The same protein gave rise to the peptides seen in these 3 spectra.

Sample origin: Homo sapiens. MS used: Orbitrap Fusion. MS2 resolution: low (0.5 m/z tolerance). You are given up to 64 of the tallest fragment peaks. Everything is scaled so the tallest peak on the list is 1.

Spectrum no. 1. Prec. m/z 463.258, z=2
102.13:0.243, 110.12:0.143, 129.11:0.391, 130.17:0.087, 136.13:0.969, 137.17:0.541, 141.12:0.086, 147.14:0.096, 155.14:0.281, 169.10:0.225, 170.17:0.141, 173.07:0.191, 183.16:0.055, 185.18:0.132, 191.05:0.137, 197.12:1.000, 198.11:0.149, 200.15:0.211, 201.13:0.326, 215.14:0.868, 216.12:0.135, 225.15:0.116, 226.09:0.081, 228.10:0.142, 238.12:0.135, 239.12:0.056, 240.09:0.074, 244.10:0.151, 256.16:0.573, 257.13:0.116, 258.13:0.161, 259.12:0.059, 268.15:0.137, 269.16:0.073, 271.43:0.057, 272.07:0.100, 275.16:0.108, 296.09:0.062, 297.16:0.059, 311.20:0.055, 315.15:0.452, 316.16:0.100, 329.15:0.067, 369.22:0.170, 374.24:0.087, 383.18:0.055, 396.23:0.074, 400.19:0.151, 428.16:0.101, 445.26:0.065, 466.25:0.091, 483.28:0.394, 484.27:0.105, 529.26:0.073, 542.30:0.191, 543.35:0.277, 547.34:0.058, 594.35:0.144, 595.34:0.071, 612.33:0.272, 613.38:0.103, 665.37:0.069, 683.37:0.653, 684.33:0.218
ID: EIAENITK(+8) - very strong
Peak assignments:
- a2+, 215.14
- y6+, 683.37
- y2+, 256.16
- y4+, 483.28
- y1+, 155.14
- y5+, 612.33
- a1+, 102.13
- y6+ M+1, 684.33
- y3+, 369.22
- y5-H2O+, 594.35
- y2-H2O+, 238.12
- b2-H2O+, 225.15
- y4+ M+1, 484.27
- y5+ M+1, 613.38
- y4-NH3+, 466.25
- a5+, 529.26
- y6-H2O+, 665.37
- b3-H2O+, 296.09

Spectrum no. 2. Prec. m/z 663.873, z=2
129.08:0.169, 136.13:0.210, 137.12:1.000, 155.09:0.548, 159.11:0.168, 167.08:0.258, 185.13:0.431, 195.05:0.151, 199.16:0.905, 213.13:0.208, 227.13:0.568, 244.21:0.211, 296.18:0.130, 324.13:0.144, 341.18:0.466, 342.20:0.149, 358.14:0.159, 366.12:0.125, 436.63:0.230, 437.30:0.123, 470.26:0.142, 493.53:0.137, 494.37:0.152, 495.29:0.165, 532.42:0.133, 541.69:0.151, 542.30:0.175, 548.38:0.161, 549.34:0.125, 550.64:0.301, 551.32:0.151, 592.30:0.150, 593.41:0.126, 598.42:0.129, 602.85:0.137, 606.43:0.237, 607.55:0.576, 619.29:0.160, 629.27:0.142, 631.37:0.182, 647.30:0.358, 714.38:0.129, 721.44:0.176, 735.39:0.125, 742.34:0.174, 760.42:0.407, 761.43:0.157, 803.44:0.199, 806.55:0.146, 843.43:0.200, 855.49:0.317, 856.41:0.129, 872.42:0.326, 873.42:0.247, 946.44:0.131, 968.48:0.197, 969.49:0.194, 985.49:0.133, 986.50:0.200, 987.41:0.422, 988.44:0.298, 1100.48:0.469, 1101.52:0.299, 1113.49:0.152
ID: ILLDHEK(+8)EWK(+8) - very strong
Peak assignments:
- y1-H2O+, 137.12
- a2+, 199.16
- y9++, 607.55
- b2+, 227.13
- y1+, 155.09
- y8+, 1100.48
- y2+, 341.18
- y7+, 987.41
- y6+, 872.42
- y8++, 550.64
- y8+ M+1, 1101.52
- y7+ M+1, 988.44
- y4+, 606.43
- b8+, 986.50
- b8-H2O+, 968.48
- b6+, 721.44
- immonium W, 159.11
- y7++, 494.37
- b5+, 592.30
- y2-NH3+, 324.13
- y3+, 470.26
- y5+, 735.39

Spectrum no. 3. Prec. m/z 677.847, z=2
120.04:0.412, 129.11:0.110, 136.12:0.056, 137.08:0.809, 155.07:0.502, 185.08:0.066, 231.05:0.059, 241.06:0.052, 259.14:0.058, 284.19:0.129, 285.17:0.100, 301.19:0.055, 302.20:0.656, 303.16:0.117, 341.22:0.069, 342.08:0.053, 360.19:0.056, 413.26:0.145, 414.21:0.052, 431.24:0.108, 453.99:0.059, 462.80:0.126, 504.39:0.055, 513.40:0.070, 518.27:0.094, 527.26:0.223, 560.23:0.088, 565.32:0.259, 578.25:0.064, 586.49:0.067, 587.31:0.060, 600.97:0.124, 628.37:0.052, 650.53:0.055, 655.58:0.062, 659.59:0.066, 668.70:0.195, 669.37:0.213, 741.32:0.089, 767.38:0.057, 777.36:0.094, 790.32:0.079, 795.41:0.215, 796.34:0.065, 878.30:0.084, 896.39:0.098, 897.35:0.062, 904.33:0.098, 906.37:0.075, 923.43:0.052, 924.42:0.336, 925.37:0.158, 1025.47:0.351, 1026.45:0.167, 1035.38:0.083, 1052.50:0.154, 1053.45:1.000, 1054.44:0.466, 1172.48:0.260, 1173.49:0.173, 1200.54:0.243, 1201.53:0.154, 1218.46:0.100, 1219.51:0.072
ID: K(+8)R(+10)FDTEEEFK(+8) - very strong
Peak assignments:
- b8+, 1053.45
- y1-H2O+, 137.08
- y2+, 302.20
- y1+, 155.07
- b8+ M+1, 1054.44
- immonium F, 120.04
- a8+, 1025.47
- b7+, 924.42
- b4+, 565.32
- b9+, 1200.54
- b6+, 795.41
- p-H2O++, 668.70
- b7+ M+1, 925.37
- y8+, 1052.50
- y3-H2O+, 413.26
- y2-H2O+, 284.19
- b7++, 462.80
- b9++ or y9-H2O++, 600.97
- b2+, 303.16
- y3+, 431.24
- y9+, 1218.46
- a7+, 896.39
- b6-H2O+, 777.36
- y4+, 560.23
- y8-NH3+ or b8-H2O+, 1035.38
- y6+, 790.32
- b7-H2O+, 906.37
- y9+ M+1, 1219.51
- b6+ M+1, 796.34
- a6+, 767.38

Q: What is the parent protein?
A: Arginine--tRNA ligase, cytoplasmic (RARS1, P54136).

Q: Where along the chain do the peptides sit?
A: EIAENITK (136-143), KRFDTEEEFK (278-287), ILLDHEKEWK (564-573).

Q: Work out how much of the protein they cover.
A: Of the 660 residues in the protein, the peptides cover 28, or 4%.